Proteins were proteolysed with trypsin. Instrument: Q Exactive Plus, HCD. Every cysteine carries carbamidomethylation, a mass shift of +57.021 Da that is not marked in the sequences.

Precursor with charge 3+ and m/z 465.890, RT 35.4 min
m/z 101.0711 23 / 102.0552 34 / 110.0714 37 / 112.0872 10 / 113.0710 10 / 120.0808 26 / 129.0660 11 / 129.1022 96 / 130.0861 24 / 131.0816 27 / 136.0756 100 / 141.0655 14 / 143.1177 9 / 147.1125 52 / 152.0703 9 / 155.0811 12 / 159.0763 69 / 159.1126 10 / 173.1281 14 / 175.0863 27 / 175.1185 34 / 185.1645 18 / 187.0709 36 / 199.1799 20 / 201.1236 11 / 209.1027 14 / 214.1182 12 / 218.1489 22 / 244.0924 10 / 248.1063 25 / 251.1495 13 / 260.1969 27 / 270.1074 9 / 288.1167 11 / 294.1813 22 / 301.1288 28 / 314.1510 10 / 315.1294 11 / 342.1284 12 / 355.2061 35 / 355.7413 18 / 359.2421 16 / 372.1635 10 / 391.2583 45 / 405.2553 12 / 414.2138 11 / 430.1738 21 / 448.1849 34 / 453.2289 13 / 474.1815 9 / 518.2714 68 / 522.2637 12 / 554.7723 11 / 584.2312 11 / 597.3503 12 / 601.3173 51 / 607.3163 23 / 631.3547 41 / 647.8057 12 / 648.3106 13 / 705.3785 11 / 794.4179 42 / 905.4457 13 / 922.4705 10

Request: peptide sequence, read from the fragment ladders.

Precursor m/z 465.890, charge 3+, neutral mass 1394.648 Da.

y series, C-terminal residue first, counted from water plus a proton (19.018):
y1 147.1125: +128.0947 = K
y2 218.1489: +71.0364 = A
y3 355.2061: +137.0572 = H
y4 518.2714: +163.0653 = Y
y5 631.3547: +113.0833 = L/I
y6 794.4179: +163.0632 = Y
y7 922.4705: +128.0526 = Q
Spacing between the final y ion and MH+: 473.18 = an unread stretch

b ladder, starting at 1.007 for a proton, read from the N-terminus:
b2 159.0763: +158.0690 = a gap that fits A + S, or G + T (order open)
b3 288.1167: +129.0404 = E
b 474.1815: +186.0648 = a gap that fits W, or A + D, or E + G (order open)

What the steps support is <gap 158.0690>E<gap 186.0648>QYLYHAK; they leave the rest open. Mass does not tell L from I, so L stands for either.

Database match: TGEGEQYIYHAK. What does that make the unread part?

158.0690 Da is TG, whose residues add up to 158.069.
186.0648 Da is GE, whose residues add up to 186.064.
Calculated mass 1394.647 Da; observed 1394.648 Da.

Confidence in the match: confident, 99%
Peak annotations: immonium Y (136.08), y1-H2O (129.10), b2 (159.08), y4 (518.27), y1 (147.11), y6 (794.42), y5 (631.35), immonium H (110.07), internal GE (187.07), y3 (355.21), immonium E (102.06), internal YH (301.13), a2 (131.08), y1-NH3 (130.09), immonium Q (101.07), y2 (218.15), b2-H2O (141.07), internal HA (209.10), y7-NH3^2 (453.23), y7-NH3 (905.45), y11^2 iso1 (648.31), y11^2 (647.81), b3 (288.12), internal IYH (414.21), internal GEQ (315.13), y9^2 (554.77), b6-H2O (584.23), y2-NH3 (201.12), y7 (922.47), internal GEG (244.09), internal YHA (372.16), b5 (474.18), b3-H2O (270.11)